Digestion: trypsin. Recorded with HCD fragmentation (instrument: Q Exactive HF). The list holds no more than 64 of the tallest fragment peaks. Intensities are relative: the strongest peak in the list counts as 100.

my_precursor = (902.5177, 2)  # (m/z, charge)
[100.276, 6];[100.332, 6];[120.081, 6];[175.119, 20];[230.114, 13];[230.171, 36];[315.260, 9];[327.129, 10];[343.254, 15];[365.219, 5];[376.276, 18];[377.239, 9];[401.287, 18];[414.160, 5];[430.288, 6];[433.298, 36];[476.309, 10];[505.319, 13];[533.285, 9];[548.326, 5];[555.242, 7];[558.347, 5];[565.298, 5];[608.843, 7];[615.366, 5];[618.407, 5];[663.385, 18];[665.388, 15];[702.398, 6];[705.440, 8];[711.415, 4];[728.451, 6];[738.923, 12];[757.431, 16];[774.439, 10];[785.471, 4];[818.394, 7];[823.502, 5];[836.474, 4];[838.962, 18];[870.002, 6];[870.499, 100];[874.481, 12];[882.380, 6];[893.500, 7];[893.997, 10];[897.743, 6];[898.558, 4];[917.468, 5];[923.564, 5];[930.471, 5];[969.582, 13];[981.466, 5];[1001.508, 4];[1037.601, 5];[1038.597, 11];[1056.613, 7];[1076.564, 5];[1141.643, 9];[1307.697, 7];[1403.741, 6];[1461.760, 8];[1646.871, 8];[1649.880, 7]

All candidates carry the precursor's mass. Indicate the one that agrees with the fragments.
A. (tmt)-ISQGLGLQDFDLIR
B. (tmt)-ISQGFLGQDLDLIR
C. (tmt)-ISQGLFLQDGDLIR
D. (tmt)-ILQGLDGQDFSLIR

Which one? A, (tmt)-ISQGLGLQDFDLIR. Matched b and y ions by option: 14 for A, 8 for B, 10 for C and 5 for D.

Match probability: 0.99
Ions assigned:
- imm(F), 120.08
- y1, 175.12
- whole tag, 230.17
- a1, 315.26
- b1, 343.25
- y3, 401.29
- b2, 430.29
- b3, 558.35
- b4, 615.37
- y5, 663.39
- b5, 728.45
- b6, 785.47
- precursor-18^2+, 893.50
- precursor-17^2+, 894.00
- b7, 898.56
- y9, 1076.56
- b9, 1141.64
- b11, 1403.74
- y13, 1461.76